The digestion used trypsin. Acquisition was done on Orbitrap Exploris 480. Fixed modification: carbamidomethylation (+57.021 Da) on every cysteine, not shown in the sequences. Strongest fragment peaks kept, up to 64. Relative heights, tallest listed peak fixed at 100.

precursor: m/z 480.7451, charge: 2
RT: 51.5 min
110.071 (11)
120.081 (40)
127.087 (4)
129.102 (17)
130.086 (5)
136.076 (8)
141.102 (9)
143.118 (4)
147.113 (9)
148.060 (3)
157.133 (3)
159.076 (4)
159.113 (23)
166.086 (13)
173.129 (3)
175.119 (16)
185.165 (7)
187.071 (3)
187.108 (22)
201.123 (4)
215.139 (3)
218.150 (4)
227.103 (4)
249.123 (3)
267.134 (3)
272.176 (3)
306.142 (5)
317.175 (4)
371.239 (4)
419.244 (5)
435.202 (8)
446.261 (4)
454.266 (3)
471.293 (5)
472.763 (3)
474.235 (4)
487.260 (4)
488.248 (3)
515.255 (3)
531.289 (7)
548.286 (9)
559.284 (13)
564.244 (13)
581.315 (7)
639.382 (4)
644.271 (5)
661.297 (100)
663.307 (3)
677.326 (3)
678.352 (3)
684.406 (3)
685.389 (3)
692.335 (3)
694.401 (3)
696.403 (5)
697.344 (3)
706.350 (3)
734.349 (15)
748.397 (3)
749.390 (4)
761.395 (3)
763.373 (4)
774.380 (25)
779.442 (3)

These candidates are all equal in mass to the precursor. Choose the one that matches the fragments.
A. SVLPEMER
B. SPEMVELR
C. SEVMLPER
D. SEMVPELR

SVLPEMER, choice A.

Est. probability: 98%
Interpreted peaks: 159.113 [a2], 175.119 [y1], 187.108 [b2], 227.103 [PE internal], 435.202 [y3], 564.244 [y4], 644.271 [y5-17], 661.297 [y5], 774.380 [y6]
Probably mixed in: TRETAFGEEIMR [z=3] - 419.244 [y3], 488.248 [b4], 548.286 [y4], 559.284 [b5], 677.326 [y5], 706.350 [b6], 734.349 [y6], 763.373 [b7]